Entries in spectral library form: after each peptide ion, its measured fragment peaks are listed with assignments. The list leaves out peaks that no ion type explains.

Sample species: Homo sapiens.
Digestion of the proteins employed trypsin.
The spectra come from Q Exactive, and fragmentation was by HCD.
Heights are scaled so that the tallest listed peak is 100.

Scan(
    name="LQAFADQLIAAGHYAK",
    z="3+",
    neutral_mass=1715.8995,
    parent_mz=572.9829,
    mass_to_charge=[120.082,129.104,130.088,136.077,147.115,201.126,225.126,242.152,313.192,381.216,575.297,629.347,646.332,717.379,774.381,830.465,887.467,943.550],
    relInt=[100,49,14,89,44,17,21,51,20,15,31,13,57,96,19,75,14,26],
    assignment=["F immonium","y1-H2O","y1-NH3","Y immonium","y1","y2-NH3","b2-NH3","b2","b3","y3","y5","y12++","b6","y7","b7","y8","b8","y9"]
)
Conf.: 99%

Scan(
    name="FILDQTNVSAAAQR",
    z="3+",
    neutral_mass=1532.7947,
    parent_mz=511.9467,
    mass_to_charge=[120.082,175.120,233.170,286.150,303.182,357.187,374.216,445.259,516.296,603.328,617.346,702.383,816.422,917.480],
    relInt=[63,25,53,8,8,12,25,45,52,100,7,20,7,7],
    assignment=["F immonium","y1","a2","y2-NH3","y2","y3-NH3","y3","y4","y5","y6","b5","y7","y8","y9"]
)
Conf.: 99%